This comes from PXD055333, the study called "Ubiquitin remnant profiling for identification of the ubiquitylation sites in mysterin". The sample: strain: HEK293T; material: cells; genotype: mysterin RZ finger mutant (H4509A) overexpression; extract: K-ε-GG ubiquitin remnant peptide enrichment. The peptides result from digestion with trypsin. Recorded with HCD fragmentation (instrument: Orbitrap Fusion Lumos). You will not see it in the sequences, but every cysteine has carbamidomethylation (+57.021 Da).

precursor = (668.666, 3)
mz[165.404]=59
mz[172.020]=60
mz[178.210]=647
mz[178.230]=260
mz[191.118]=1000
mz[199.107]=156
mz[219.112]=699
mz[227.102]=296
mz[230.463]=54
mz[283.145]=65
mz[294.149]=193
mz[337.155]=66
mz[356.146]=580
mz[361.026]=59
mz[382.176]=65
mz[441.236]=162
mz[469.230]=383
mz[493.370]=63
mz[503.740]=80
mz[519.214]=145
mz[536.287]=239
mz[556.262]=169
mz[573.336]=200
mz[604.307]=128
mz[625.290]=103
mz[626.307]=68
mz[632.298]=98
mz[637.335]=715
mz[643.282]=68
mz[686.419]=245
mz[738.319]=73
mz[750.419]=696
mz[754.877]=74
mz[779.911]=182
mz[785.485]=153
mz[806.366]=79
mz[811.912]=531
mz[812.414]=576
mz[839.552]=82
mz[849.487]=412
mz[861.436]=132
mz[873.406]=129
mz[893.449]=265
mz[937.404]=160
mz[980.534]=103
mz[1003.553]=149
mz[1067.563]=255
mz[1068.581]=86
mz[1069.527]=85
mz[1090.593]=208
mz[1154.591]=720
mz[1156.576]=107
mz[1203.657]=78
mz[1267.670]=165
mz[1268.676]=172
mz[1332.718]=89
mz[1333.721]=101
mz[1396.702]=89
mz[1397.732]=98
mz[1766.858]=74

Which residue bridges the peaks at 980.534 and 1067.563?
The interval measures 87.029 and matches serine (S), residue mass 87.032.

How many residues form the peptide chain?
Number of residues: 16.

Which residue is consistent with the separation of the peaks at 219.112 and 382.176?
The spacing comes out at 163.064. That corresponds to tyrosine (Y), residue mass 163.063.

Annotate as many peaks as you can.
[(294.15, "y2 +M(ox)K"), (536.29, "y3 +K(gg)"), (637.34, "y4 +T"), (750.42, "y5 +L"), (849.49, "y6 +V"), (980.53, "y7 +M"), (1067.56, "y8 +S"), (1154.59, "y9 +S"), (1267.67, "y10 +I"), (1396.70, "y11 +E"), (811.91, "y13++ +PE"), (893.45, "y14++ +Y"), (219.11, "b2 +AF"), (382.18, "b3 +Y"), (573.34, "y4-CH4SO"), (686.42, "y5-CH4SO"), (785.49, "y6-CH4SO"), (1090.59, "y9-CH4SO"), (1332.72, "y11-CH4SO"), (754.88, "y12-NH3++"), (779.91, "y13-CH4SO++"), (191.12, "a2"), (199.11, "int(PE-CO)"), (227.10, "int(PE)"), (356.15, "int(PEE)"), (469.23, "int(PEEI)"), (556.26, "int(PEEIS)"), (812.41, "y13++ isotope"), (1268.68, "y10 isotope"), (1333.72, "y11-CH4SO isotope")]

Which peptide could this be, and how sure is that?
AFYPEEISSMVLTK(gg)M(ox)K
Probability: 99%

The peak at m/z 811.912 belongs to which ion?
The ion at m/z 811.912 is y13++, corresponding to the last 13 residues (PEEISSMVLTKMK), charge 2+.

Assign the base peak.
m/z 191.118, ion a2, the first 2 residues (AF), charge 1+, minus CO.

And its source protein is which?
Heat shock 70 kDa protein 1A (HSPA1A, P0DMV8), residues 113 to 128.

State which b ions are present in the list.
b2 and b3.